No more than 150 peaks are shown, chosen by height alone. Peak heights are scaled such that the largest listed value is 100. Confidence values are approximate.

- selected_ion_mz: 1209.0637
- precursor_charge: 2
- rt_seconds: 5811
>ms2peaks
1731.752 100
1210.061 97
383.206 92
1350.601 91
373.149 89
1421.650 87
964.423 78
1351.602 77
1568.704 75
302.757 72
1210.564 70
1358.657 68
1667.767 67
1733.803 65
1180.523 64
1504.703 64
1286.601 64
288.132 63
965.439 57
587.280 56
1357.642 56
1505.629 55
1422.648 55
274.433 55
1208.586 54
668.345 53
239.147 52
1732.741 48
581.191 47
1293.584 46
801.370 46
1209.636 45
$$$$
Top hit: LTWADVYFAGITDYMNYM[Oxidation]VK - 65%; else LTWADVYFAGITDYM[Oxidation]NYMVK - 25%
The fragments leave the site open.
Protein: Glutathione S-transferase S1 (GstS1, P41043)
Position in protein: 195-214
Organism: Drosophila melanogaster
Observed mass: 2416.113 Da
What each peak is for the first candidate: 288.132 = internal-TW | 373.149 = internal-WAD | 383.206 = b3-H2O | 587.280 = b5 | 668.345 = b6-H2O | 801.370 = y6 | 964.423 = y7 | 1286.601 = y11-CH4SO | 1293.584 = y10 | 1350.601 = y11 | 1351.602 = y11+i | 1357.642 = y12-CH4SO | 1358.657 = y12-CH4SO+i | 1421.650 = y12 | 1422.648 = y12+i | 1504.703 = y13-CH4SO | 1568.704 = y13 | 1667.767 = y14-CH4SO | 1731.752 = y14 | 1732.741 = y14+i

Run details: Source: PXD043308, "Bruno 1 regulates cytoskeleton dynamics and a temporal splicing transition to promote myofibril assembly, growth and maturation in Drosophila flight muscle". Material from Drosophila melanogaster was analysed. Conditions of this sample: material: flight muscle. The proteins were cleaved with trypsin. Acquisition: HCD on Q Exactive HF.